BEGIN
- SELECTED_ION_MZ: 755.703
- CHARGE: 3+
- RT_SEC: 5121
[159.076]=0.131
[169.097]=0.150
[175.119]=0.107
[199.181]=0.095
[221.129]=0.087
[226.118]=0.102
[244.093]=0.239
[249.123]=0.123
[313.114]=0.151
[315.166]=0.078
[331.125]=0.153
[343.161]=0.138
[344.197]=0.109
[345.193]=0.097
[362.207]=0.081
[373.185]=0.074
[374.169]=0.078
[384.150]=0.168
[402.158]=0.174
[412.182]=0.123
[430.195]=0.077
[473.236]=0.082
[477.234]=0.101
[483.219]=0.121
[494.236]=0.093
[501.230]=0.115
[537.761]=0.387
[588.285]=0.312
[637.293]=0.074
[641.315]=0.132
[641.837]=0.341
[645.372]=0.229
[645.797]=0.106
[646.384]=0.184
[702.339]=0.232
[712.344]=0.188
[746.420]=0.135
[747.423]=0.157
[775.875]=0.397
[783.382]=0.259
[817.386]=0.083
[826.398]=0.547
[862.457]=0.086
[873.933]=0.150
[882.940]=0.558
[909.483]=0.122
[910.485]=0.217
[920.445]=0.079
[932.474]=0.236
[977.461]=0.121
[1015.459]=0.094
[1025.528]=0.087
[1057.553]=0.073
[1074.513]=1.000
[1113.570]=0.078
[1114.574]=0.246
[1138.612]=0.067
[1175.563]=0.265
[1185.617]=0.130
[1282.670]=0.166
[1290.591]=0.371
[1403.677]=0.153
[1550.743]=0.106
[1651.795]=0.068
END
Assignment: ASN[Deamidated]GAVLTFLDTPGHAAFTSMR
Match probability: 95%
Other contenders: none found
Calculated monoisotopic mass: 2264.0896 Da
Protein match: Translation initiation factor IF-2 (infB, A1B587)
Organism: Paracoccus denitrificans
Neutral mass: 2264.087 Da
Order not fixed by the main ion series: A1-S2, N3-G4, A17-F18, T19-M21
Ion assignments: 159.076 = b_2 | 175.119 = y_1 | 221.129 = int TF-CO | 244.093 = int N[Deamidated]GA | 249.123 = int TF | 313.114 = b_4-H2O | 331.125 = b_4 | 343.161 = int N[Deamidated]GAV | 344.197 = int LTF-H2O | 362.207 = int LTF | 374.169 = a_5 | 384.150 = b_5-H2O | 402.158 = b_5 | 473.236 = a_6 | 477.234 = int TFLD | 483.219 = b_6-H2O | 494.236 = y_4 | 501.230 = b_6 | 537.761 = y_10²⁺ | 588.285 = y_11²⁺ | 645.797 = y_12²⁺ | 702.339 = y_13²⁺ | 712.344 = y_6 | 775.875 = y_14²⁺ | 783.382 = y_7 | 817.386 = y_15-H2O²⁺ | 826.398 = y_15²⁺ | 873.933 = y_16-H2O²⁺ | 882.940 = y_16²⁺ | 920.445 = y_8 | 932.474 = y_17²⁺ | 977.461 = y_9 | 1074.513 = y_10 | 1175.563 = y_11 | 1290.591 = y_12 | 1403.677 = y_13 | 1550.743 = y_14 | 1651.795 = y_15

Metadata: The sample under study is from Paracoccus denitrificans SD1. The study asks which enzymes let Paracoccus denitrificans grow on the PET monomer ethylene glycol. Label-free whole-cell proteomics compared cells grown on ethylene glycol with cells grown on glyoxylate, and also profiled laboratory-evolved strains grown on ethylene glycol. Digest: trypsin. Spectra were recorded on Orbitrap Exploris 480 using HCD fragmentation.